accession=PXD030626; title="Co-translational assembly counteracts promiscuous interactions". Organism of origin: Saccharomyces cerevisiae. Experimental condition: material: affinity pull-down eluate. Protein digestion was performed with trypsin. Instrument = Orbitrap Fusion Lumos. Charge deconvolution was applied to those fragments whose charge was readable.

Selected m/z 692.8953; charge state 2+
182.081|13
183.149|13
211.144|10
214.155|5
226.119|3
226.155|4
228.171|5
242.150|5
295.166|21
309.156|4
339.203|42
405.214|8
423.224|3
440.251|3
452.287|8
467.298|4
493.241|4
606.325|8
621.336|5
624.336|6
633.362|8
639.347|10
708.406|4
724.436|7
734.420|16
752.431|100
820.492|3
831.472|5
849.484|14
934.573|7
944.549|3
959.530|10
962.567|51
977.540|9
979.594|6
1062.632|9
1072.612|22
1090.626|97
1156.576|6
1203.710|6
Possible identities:
  KPSPQTIPIQIY - very high, 99%
Mods: none
Elemental formula: C65H105N15O18
Calculated mass: 1383.7762 Da
Precursor error: -0.1 ppm
Matched intensity: 89%
Cleavages seen: 8 of 11
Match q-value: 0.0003
Protein: Nucleoporin NUP57 (NUP57, P48837)
Residues: 342-353
Organism: Saccharomyces cerevisiae
Observed mass: 1383.776 Da
Stretches of unproven order: K1-P2, P4-T6
Explained peaks: y1 at 182.081 | IP-CO internal at 183.149 | IP internal at 211.144 | IQ-CO internal at 214.155 | PQ internal at 226.119 | b2 at 226.155 | IQ internal at 242.150 | y2 at 295.166 | PIQ internal at 339.203 | y3-H2O at 405.214 | y3 at 423.224 | PQTI internal at 440.251 | IPIQ internal at 452.287 | b6-H2O at 621.336 | PSPQTI internal at 624.336 | y5 at 633.362 | b6 at 639.347 | a7 at 724.436 | b7-H2O at 734.420 | b7 at 752.431 | b8-H2O at 831.472 | b8 at 849.484 | a9 at 934.573 | b9-H2O at 944.549 | b9 at 962.567 | a10 at 1062.632 | y9 at 1072.612 | b10 at 1090.626 | b11 at 1203.710